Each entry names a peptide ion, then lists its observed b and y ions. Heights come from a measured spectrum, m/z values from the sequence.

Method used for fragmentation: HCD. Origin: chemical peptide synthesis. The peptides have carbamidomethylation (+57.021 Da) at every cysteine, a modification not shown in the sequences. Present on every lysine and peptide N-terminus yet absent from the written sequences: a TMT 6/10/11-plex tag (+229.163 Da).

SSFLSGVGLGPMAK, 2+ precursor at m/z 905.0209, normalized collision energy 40
317.202 44 b1
376.276 84 y1
404.234 67 b2
447.313 61 y2
551.303 96 b3
578.353 7 y3
664.387 64 b4
675.406 67 y4
732.428 100 y5
751.419 42 b5
808.440 65 b6
845.512 21 y6
902.533 68 y7
907.509 41 b7
964.530 52 b8
1001.602 9 y8
1058.623 20 y9
1077.614 23 b9
1134.636 22 b10
1145.655 26 y10
1231.688 1 b11
1258.739 8 y11
1362.729 5 b12
1405.807 4 y12
1433.766 3 b13
1492.839 4 y13

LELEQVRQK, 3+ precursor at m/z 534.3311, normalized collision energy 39
330.721 7 y3^2
343.254 28 b1
376.276 56 y1
380.256 9 y4^2
444.285 60 y5^2
472.297 70 b2
504.334 70 y2
508.806 9 y6^2
549.329 28 b7^2
565.348 44 y7^2
585.381 58 b3
613.359 7 b8^2
629.869 44 y8^2
660.435 2 y3
714.424 100 b4
759.504 2 y4
842.482 33 b5
887.562 2 y5
941.551 7 b6
1016.605 2 y6

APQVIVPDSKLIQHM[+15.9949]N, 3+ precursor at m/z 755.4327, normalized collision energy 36
133.061 3 y1
280.096 29 y2
301.207 77 b1
398.260 3 b2
417.155 32 y3
526.319 51 b3
545.214 5 y4
608.339 7 y8^2
625.387 100 b4
714.379 8 y10^2
738.471 60 b5
747.458 24 b10^2
763.914 2 y11^2
804.000 34 b11^2
837.540 32 b6
860.542 33 b12^2
924.572 39 b13^2
993.101 4 b14^2
1049.619 8 b8
1427.751 2 y10

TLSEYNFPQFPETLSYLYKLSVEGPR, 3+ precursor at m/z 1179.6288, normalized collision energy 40
175.119 12 y1
272.172 6 y2
329.193 37 y3
331.218 30 b1
444.302 21 b2
458.236 4 y4
531.334 23 b3
557.304 4 y5
639.374 4 y9^2
644.336 10 y6
660.377 76 b4
757.420 7 y7
777.448 6 y11^2
823.440 43 b5
937.483 100 b6
1041.078 4 y16^2
1084.551 41 b7
1114.678 7 y8
1181.604 3 b8
1277.741 12 y9
1309.663 7 b9
1390.826 5 y10

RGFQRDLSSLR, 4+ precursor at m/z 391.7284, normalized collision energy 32
175.119 52 y1
193.639 6 b1^2
288.203 22 y2
292.178 11 b5^3
295.684 6 b3^2
330.521 52 b6^3
359.714 19 b4^2
375.235 63 y3
397.226 7 b8^3
423.743 4 y7^2
426.237 26 b9^3
437.764 4 b5^2
462.267 100 y4
463.932 11 b10^3
487.773 30 y8^2
495.278 4 b6^2
561.307 11 y9^2
575.351 33 y5
589.817 19 y10^2
595.336 6 b8^2
638.852 9 b9^2
690.378 15 y6

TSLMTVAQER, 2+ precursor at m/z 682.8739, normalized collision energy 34
175.119 100 y1
304.162 9 y2
331.218 28 b1
418.250 28 b2
432.220 5 y3
503.257 17 y4
531.334 33 b3
602.326 4 y5
662.374 53 b4
703.373 14 y6
763.422 63 b5
834.414 20 y7
862.491 33 b6
933.528 31 b7
947.498 14 y8
1034.530 28 y9
1061.586 13 b8
1190.629 10 b9